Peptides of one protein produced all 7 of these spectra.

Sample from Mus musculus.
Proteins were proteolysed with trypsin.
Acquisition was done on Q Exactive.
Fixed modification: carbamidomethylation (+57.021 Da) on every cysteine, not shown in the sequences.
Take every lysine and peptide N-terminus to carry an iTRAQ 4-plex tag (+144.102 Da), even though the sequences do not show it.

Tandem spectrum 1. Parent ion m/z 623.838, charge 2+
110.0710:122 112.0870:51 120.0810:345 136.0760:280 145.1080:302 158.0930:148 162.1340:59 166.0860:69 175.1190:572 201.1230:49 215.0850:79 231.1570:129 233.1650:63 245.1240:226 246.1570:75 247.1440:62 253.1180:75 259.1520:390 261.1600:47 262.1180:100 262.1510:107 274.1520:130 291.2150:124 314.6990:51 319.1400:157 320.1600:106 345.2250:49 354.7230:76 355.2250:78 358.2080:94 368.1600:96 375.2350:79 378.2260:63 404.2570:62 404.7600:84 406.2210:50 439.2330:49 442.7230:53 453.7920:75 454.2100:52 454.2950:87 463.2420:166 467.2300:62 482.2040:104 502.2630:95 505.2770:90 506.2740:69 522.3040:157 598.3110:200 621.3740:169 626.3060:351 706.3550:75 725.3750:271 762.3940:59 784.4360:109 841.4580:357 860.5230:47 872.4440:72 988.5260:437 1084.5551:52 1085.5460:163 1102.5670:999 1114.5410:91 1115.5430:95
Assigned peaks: 112.0870 = Imm-R-NH3; 120.0810 = Imm-F; 136.0760 = Imm-Y; 145.1080 = whole tag; 158.0930 = y1-NH3; 175.1190 = y1; 201.1230 = int LS; 231.1570 = a1; 233.1650 = int FL-CO; 245.1240 = y2-NH3; 247.1440 = int VF; 259.1520 = b1; 261.1600 = int FL; 262.1510 = y2; 320.1600 = int GYV; 358.2080 = y3-NH3; 368.1600 = int FGY; 375.2350 = y3; 378.2260 = a2; 406.2210 = b2; 463.2420 = b3; 467.2300 = int FGYV; 505.2770 = y4-NH3; 522.3040 = y4; 598.3110 = a4; 621.3740 = y5; 626.3060 = b4; 725.3750 = b5; 784.4360 = y6; 841.4580 = y7; 872.4440 = b6; 988.5260 = y8
Plausible peptides:
#1 NFGYVFLSR (prob. 99%)

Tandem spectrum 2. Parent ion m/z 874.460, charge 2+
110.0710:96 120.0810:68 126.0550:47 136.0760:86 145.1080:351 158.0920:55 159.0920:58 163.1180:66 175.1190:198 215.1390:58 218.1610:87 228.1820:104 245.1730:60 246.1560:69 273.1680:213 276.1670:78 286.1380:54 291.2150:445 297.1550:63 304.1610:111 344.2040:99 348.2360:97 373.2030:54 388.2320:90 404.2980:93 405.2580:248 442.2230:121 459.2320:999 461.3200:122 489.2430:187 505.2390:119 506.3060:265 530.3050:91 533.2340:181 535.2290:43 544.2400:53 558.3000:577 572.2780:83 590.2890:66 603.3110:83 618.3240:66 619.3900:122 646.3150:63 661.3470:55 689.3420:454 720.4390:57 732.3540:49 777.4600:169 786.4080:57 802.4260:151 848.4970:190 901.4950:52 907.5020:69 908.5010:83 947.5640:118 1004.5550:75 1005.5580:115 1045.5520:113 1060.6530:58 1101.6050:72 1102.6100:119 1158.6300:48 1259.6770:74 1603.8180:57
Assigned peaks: 145.1080 = whole tag; 158.0920 = y1-NH3; 175.1190 = y1; 218.1610 = a1; 246.1560 = b1; 304.1610 = y2; 489.2430 = b3; 572.2780 = b4-H2O; 590.2890 = b4; 603.3110 = y5; 732.3540 = y6; 786.4080 = b6-H2O; 1045.5520 = y9; 1158.6300 = y10; 1259.6770 = y11
Plausible peptides:
#1 TQDTITLVELGEER (prob. 99%)

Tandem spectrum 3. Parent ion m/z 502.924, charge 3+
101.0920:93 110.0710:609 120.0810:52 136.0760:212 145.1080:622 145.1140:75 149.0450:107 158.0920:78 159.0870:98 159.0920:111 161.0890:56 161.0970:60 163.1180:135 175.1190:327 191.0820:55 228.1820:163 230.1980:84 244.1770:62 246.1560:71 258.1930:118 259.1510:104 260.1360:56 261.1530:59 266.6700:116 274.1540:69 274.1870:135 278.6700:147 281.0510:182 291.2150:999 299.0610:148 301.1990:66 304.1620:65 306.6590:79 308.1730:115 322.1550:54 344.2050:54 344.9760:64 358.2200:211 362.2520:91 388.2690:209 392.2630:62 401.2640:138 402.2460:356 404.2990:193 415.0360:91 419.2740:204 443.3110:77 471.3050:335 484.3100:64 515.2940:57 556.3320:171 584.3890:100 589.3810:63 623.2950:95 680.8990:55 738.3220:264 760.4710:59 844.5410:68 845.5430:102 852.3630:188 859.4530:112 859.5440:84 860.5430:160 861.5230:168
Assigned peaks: 110.0710 = Imm-H; 136.0760 = Imm-Y; 145.1080 = whole tag; 159.0920 = Imm-W; 274.1870 = y1-NH3; 278.6700 = y3(2+); 291.2150 = y1; 308.1730 = b1; 401.2640 = y2-H2O; 402.2460 = y2-NH3; 419.2740 = y2; 556.3320 = y3; 623.2950 = b3; 738.3220 = b4; 852.3630 = b5
Plausible peptides:
#1 YWEDNVHQK (prob. 99%)

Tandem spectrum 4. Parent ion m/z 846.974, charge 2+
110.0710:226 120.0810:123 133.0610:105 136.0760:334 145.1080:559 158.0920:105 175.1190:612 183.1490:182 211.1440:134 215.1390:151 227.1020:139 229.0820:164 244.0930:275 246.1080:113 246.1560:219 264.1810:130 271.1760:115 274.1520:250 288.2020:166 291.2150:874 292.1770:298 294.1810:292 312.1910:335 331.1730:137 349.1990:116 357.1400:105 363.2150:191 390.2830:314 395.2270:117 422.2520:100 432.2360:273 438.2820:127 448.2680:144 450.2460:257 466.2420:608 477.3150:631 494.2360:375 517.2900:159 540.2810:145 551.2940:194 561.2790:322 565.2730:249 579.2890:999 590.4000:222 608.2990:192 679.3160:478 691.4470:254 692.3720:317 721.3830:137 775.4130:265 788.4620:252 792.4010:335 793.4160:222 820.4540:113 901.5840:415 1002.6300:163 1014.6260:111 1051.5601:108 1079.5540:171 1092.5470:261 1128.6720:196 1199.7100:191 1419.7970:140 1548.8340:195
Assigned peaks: 136.0760 = Imm-Y; 145.1080 = whole tag; 158.0920 = y1-NH3; 175.1190 = y1; 246.1560 = a1; 271.1760 = y2-NH3; 274.1520 = b1; 288.2020 = y2; 331.1730 = b2; 466.2420 = a3; 494.2360 = b3; 565.2730 = b4; 679.3160 = b5; 788.4620 = y7; 792.4010 = b6; 1014.6260 = y9; 1128.6720 = y10; 1199.7100 = y11; 1419.7970 = y13
Plausible peptides:
#1 EGYANLITQGTILR (prob. 99%)

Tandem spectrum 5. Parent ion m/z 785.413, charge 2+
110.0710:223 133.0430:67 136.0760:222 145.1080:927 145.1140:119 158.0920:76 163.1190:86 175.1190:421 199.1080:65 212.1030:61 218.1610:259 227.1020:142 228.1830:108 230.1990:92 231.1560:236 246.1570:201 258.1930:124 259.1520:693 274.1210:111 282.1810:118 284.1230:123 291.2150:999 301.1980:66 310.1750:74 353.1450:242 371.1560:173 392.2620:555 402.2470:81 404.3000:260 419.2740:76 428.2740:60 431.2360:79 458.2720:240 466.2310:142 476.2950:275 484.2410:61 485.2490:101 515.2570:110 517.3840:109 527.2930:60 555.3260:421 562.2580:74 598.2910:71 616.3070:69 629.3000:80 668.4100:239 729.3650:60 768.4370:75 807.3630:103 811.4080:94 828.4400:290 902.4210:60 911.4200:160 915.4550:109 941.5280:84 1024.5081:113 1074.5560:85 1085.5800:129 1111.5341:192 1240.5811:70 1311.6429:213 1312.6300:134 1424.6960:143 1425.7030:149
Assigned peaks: 133.0430 = Imm-C(cam); 136.0760 = Imm-Y; 145.1080 = whole tag; 231.1560 = a1; 259.1520 = b1; 284.1230 = int PEG; 291.2150 = y1; 371.1560 = int PEGS; 392.2620 = y2; 484.2410 = int PEGSI; 485.2490 = b3; 555.3260 = y3; 629.3000 = b5; 668.4100 = y4; 811.4080 = y5-NH3; 828.4400 = y5; 902.4210 = b7; 941.5280 = y6; 1085.5800 = y8
Plausible peptides:
#1 NPEGSICLYTK (prob. 99%)

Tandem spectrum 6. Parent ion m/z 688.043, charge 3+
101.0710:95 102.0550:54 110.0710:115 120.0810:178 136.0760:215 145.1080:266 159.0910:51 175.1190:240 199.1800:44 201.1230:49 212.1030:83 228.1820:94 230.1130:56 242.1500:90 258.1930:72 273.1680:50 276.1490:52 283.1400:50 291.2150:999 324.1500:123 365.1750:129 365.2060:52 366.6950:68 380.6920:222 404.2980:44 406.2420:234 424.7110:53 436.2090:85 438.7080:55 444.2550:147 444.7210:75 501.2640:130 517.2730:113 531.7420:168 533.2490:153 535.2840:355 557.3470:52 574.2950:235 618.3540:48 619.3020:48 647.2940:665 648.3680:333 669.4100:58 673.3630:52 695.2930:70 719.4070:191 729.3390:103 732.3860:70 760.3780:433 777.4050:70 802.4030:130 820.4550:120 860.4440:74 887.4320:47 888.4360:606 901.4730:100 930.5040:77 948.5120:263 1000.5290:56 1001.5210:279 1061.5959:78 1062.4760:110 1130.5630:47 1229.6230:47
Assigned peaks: 101.0710 = Imm-Q; 102.0550 = Imm-E; 145.1080 = whole tag; 212.1030 = int GAT-H2O; 230.1130 = int GAT; 242.1500 = int LQ; 276.1490 = b1; 291.2150 = y1; 406.2420 = y2; 517.2730 = y3-H2O; 533.2490 = b3; 535.2840 = y3; 619.3020 = a4; 647.2940 = b4; 648.3680 = y4; 719.4070 = y5; 732.3860 = a5; 760.3780 = b5; 820.4550 = y6; 860.4440 = a6; 888.4360 = b6; 930.5040 = y8-H2O; 948.5120 = y8; 1001.5210 = b7; 1061.5959 = y9
Plausible peptides:
#1 MEQNLQLLGATAIEDK (prob. 99%)

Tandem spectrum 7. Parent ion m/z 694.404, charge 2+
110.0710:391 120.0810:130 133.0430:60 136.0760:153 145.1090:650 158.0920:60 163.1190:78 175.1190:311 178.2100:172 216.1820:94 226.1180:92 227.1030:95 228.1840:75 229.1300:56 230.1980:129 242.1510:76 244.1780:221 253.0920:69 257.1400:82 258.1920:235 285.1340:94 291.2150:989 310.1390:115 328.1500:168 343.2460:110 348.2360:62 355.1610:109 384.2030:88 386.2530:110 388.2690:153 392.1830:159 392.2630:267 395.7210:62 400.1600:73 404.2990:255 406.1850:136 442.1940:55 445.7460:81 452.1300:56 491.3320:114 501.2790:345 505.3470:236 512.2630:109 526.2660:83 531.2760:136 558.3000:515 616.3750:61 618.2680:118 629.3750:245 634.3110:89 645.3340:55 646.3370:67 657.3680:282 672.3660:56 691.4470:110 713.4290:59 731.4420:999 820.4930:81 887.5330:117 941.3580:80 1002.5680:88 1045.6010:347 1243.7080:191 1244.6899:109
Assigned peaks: 145.1090 = whole tag; 230.1980 = a1; 258.1920 = b1; 291.2150 = y1; 310.1390 = int PET-H2O; 328.1500 = int PET; 386.2530 = b2; 404.2990 = y2; 501.2790 = b3; 505.3470 = y3; 558.3000 = b4; 616.3750 = y4-H2O; 629.3750 = a5; 657.3680 = b5; 713.4290 = y5-H2O; 731.4420 = y5; 887.5330 = y7; 1002.5680 = y8
Plausible peptides:
#1 LQDGVPETIK (prob. 99%)

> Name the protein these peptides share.
Phospholipid-transporting ATPase IK (Atp8b3, Q6UQ17).

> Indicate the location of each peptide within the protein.
NFGYVFLSR (513-521), TQDTITLVELGEER (522-535), NPEGSICLYTK (558-568), MEQNLQLLGATAIEDK (643-658), LQDGVPETIK (659-668), YWEDNVHQK (717-725), EGYANLITQGTILR (1174-1187).

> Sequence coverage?
83 of 1335 residues covered (6%).